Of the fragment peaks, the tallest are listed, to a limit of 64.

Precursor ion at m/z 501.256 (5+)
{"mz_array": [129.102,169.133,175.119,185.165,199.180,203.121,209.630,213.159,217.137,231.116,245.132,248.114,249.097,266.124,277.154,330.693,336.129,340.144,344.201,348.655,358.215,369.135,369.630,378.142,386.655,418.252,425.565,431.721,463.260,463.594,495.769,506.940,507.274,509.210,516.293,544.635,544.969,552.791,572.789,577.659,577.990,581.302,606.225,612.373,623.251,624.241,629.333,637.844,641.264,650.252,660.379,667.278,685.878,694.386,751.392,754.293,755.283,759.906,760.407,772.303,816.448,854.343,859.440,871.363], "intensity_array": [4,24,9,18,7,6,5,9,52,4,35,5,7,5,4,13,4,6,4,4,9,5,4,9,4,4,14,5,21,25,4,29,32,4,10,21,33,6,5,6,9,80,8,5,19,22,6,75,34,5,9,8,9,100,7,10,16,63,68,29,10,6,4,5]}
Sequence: QHSSSNMVIMLIGNKSDLESRR, probability 99%
Modifications: none; Elemental formula: C102H176N34O35S2; Theoretical neutral mass: 2501.2479 Da; Matched intensity: 91%; Bonds covered: 14 of 21
Marked peaks:
- 175.119: y1
- 418.252: y3
- 209.630: y3^2+
- 660.379: y5
- 330.693: y5^2+
- 431.721: y7^2+
- 495.769: y8^2+
- 552.791: y9^2+
- 581.302: y10^2+
- 637.844: y11^2+
- 425.565: y11^3+
- 694.386: y12^2+
- 463.260: y12^3+
- 759.906: y13^2+
- 506.940: y13^3+
- 816.448: y14^2+
- 544.635: y14^3+
- 577.659: y15^3+
- 266.124: b2
- 641.264: b6
- 772.303: b7
- 386.655: b7^2+
- 572.789: y10-17^2+
- 629.333: y11-17^2+
- 685.878: y12-17^2+
- 751.392: y13-17^2+
- 248.114: b2-18
- 249.097: b2-17
- 336.129: b3-17
- 509.210: b5-18
- 623.251: b6-18
- 624.241: b6-17
- 754.293: b7-18
- 755.283: b7-17
- 378.142: b7-17^2+
- 854.343: b8-17
- 185.165: VI-28 internal
- 203.121: MV-28 internal
- 213.159: VI internal
- 217.137: IM-28 internal
- 231.116: MV internal
- 245.132: IM internal
- 344.201: MVI internal
- 358.215: IML internal
- 463.594: y12^3+ 13C
- 507.274: y13^3+ 13C
- 544.969: y14^3+ 13C
- 577.990: y15^3+ 13C
- 760.407: y13^2+ 13C

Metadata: The sample is from Homo sapiens. Enzyme: trypsin. Dissociation method: HCD.